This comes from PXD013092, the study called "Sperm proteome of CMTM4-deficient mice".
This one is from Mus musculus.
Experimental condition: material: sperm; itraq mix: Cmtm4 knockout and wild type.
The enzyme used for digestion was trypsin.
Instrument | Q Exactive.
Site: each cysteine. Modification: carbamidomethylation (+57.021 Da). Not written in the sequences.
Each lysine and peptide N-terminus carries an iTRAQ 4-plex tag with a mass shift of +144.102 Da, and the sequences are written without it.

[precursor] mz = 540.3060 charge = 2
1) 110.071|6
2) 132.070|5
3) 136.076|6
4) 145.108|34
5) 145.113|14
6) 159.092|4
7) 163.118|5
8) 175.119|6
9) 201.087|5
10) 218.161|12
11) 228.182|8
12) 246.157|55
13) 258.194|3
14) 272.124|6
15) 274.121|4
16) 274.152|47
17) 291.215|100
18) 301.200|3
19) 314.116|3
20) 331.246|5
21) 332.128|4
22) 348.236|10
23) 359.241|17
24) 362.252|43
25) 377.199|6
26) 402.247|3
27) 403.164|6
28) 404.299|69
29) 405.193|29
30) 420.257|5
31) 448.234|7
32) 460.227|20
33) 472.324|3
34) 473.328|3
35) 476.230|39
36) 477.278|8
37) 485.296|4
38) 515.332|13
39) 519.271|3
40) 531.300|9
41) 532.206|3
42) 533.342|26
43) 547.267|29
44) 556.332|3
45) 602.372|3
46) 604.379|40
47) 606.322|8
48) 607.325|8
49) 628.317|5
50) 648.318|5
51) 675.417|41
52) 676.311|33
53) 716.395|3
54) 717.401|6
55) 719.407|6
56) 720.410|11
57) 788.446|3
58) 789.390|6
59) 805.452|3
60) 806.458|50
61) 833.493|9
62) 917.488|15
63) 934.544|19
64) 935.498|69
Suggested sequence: EMAAELK
Estimated confidence: 98%
Could also be: none
Modifications: only the fixed ones
Calculated monoisotopic mass: 1078.5936 Da
Precursor error: +3.5 ppm
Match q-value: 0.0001
Precursor neutral mass: 1078.597 Da
Order taken from the database: none
What each peak is: y1 at 291.215, y2 at 404.299, y3 at 533.342, y4 at 604.379, y5 at 675.417, y6 at 806.458, b1 at 274.152, b2 at 405.193, b3 at 476.230, b4 at 547.267, b5 at 676.311, b6 at 789.390, y3-H2O at 515.332, y6-H2O at 788.446, a1 at 246.157, a2 at 377.199, a3 at 448.234, a4 at 519.271, a5 at 648.318, p-H2O++ at 531.300, internal AE at 201.087, internal AAE at 272.124, internal MAA at 274.121, internal MAAE at 403.164, tag ion at 145.108